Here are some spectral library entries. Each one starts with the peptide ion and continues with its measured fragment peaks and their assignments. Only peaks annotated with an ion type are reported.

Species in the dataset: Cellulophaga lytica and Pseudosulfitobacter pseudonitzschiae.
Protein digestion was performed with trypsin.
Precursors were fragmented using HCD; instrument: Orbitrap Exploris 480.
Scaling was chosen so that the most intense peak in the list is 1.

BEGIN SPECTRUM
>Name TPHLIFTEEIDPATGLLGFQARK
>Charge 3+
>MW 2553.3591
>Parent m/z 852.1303
m/z,RA,Annotation
102.055,0.07,imm. E
110.071,0.13,imm. H
120.081,0.06,imm. F
129.102,0.10,y1-18
169.097,0.11,internal-PA
223.156,0.11,internal-HL-28
229.118,0.06,internal-ID
251.150,0.25,internal-HL
270.146,0.08,internal-PAT
284.125,0.06,internal-DPA
336.167,0.16,b3
364.234,0.12,internal-HLI
374.252,0.06,y3
410.245,0.10,y7^2+
440.252,0.07,internal-PATGL
449.251,0.17,b4
495.297,0.09,y9^2+
502.308,0.11,y4
507.208,0.07,internal-FTEE
534.775,0.07,b9^2+
545.823,0.17,y10^2+
562.339,0.18,b5
620.862,0.16,y12-18^2+
629.867,1.00,y12^2+
648.828,0.07,b11^2+
649.380,0.12,y5
687.383,0.15,y13^2+
706.400,0.81,y6
709.406,0.11,b6
786.098,0.42,y21^3+
786.430,0.67,y21^3+ 13C
802.898,0.09,b15-18^2+
819.484,0.48,y7
872.971,0.06,y16^2+
921.488,0.07,b8-18
923.481,0.08,y17^2+
932.570,0.14,y8
939.495,0.13,b8
989.589,0.47,y9
997.022,0.27,y18^2+
1053.574,0.26,y19^2+
1068.537,0.28,b9
1090.635,0.37,y10
1161.669,0.13,y11
1181.619,0.10,b10
1258.727,0.55,y12
1278.632,0.08,b11-18
1296.648,0.34,b11
1373.752,0.16,y13
END SPECTRUM
Assignment confidence: very high